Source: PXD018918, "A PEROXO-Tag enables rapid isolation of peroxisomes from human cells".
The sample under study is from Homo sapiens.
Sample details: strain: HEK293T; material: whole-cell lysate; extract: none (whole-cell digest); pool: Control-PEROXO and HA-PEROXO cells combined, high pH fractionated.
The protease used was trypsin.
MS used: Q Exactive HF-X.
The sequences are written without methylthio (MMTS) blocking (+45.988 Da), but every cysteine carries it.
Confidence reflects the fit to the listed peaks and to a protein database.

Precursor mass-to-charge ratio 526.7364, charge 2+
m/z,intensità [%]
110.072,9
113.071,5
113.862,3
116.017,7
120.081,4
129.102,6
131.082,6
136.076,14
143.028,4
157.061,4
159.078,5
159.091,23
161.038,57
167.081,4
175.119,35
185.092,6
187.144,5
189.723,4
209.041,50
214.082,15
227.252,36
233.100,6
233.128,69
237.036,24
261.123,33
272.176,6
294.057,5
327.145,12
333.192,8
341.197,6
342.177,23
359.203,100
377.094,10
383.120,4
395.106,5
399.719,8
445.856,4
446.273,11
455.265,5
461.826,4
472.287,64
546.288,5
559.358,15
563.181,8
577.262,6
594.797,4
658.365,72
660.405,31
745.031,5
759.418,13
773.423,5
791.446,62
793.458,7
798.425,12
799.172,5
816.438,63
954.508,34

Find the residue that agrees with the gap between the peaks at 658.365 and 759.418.
Delta = 101.053; match: threonine (T) (residue mass 101.048).

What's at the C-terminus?
Arginine, symbol R.

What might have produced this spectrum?
SCGTWLPSR, 99%

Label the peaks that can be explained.
359.203  y3
658.365  y5
472.287  y4
816.438  y7
209.041  a2
175.119  y1
237.036  b2
159.091  immonium W
342.177  y3-17
759.418  y6
798.425  y7-18
377.094  b4-18
399.719  y7-18^2
341.197  y3-18
185.092  internal PS
131.082  internal GT-28
159.078  internal GT
395.106  b4
455.265  y4-17
294.057  b3
167.081  internal PS-18

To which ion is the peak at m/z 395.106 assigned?
The identity of the m/z 395.106 peak is b4: the first 4 residues (SCGT), charge 1+.